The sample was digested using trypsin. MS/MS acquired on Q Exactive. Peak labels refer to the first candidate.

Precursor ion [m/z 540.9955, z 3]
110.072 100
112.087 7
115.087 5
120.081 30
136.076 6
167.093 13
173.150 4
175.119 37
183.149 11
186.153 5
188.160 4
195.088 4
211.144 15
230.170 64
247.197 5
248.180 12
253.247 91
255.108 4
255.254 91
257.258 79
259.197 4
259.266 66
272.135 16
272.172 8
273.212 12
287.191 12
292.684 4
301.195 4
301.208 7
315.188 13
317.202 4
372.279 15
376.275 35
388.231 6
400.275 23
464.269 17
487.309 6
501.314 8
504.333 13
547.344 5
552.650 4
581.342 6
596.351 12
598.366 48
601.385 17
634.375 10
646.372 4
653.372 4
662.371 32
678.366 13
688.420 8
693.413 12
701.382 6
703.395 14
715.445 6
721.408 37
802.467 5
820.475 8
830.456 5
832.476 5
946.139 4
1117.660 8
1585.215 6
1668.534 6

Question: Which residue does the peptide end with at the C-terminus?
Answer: It is lysine (K).

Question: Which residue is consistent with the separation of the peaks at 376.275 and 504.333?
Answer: The spacing of 128.058 matches glutamine (Q), whose residue mass is 128.059.

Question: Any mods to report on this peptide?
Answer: Yes, specifically a TMT 6/10/11-plex tag on the N-terminus and a TMT 6/10/11-plex tag on K11.

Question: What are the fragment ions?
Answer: Imm-Y at 136.076, whole tag at 230.170, a1 at 273.212, y3-NH3 2+ at 292.684, y3 2+ at 301.195, b1 at 301.208, y1 at 376.275, b2 at 464.269, y2-NH3 at 487.309, y2 at 504.333, y3 at 601.385, b4 at 634.375, y4 at 688.420, a5 at 693.413, b5-H2O at 703.395, b5 at 721.408, b6-H2O at 802.467, b6 at 820.475

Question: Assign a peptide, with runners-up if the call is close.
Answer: (+229.16)-AYLGSVLSPQK(+229.16) - 99%

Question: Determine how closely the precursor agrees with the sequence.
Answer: Calculation gives m/z 540.9957, hence an error of -0.3 ppm.

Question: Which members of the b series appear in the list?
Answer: b1, b2, b4, b5 and b6.